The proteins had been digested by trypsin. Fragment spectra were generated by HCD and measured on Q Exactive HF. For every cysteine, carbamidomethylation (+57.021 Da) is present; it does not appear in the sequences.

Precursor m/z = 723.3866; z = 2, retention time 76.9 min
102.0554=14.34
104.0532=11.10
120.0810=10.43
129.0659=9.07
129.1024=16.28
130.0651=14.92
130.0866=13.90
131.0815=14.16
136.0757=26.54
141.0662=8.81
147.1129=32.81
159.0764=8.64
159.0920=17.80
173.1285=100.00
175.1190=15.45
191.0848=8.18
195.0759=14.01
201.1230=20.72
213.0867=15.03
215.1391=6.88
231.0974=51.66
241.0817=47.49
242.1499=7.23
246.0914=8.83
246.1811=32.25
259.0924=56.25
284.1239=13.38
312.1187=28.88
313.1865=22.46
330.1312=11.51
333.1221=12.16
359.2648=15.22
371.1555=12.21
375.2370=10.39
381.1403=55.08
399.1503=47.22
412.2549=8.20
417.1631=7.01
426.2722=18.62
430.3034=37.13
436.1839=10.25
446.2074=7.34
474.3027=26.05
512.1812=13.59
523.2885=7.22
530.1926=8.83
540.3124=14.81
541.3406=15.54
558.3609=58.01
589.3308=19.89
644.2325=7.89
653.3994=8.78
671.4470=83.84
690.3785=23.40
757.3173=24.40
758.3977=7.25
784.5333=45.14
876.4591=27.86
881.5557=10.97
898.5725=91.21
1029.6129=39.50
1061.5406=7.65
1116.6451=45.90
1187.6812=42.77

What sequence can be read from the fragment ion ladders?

Precursor at m/z 723.3866 and 2+, hence neutral mass 1444.759 Da.

y ions in order from the C-terminus, measured from water plus a proton (19.018):
y1 147.1129: +128.0951 = K
y2 246.1811: +99.0682 = V
y3 359.2648: +113.0837 = L/I
y4 430.3034: +71.0386 = A
y5 558.3609: +128.0575 = Q
y6 671.4470: +113.0861 = L/I
y7 784.5333: +113.0863 = L/I
y8 898.5725: +114.0392 = N
y9 1029.6129: +131.0404 = M
y10 1116.6451: +87.0322 = S
y11 1187.6812: +71.0361 = A
Delta mass, final y ion to intact peptide (MH+): 258.08 = a gap consistent with E + E

b fragments, read from the N-terminus, starting with one proton (1.007):
b2 259.0924: +258.0851 = a gap consistent with E + E
b3 330.1312: +71.0388 = A
b4 417.1631: +87.0319 = S

What the steps support is [gap 258.0851]ASMNLLQALVK; they leave the rest open. Each L may be isoleucine.

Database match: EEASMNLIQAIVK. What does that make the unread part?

258.0851: EE, 258.085 by calculation
The peptide's calculated mass is 1444.760 Da.

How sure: 0.99
Assigned peaks: 102.0554 -> a1 | 104.0532 -> imm(M) | 129.1024 -> y1-H2O | 130.0866 -> y1-NH3 | 131.0815 -> internal AS-CO | 141.0662 -> internal AS-H2O | 147.1129 -> y1 | 159.0764 -> internal AS | 231.0974 -> a2 | 241.0817 -> b2-H2O | 242.1499 -> internal IQ | 246.0914 -> internal MN | 246.1811 -> y2 | 259.0924 -> b2 | 312.1187 -> b3-H2O | 313.1865 -> internal IQA | 330.1312 -> b3 | 333.1221 -> internal SMN | 359.2648 -> y3 | 399.1503 -> b4-H2O | 412.2549 -> internal QAIV | 417.1631 -> b4 | 426.2722 -> internal LIQA | 430.3034 -> y4 | 446.2074 -> internal SMNL | 530.1926 -> b5-H2O | 558.3609 -> y5 | 644.2325 -> b6-H2O | 671.4470 -> y6 | 757.3173 -> b7-H2O | 784.5333 -> y7 | 898.5725 -> y8 | 1029.6129 -> y9 | 1116.6451 -> y10 | 1187.6812 -> y11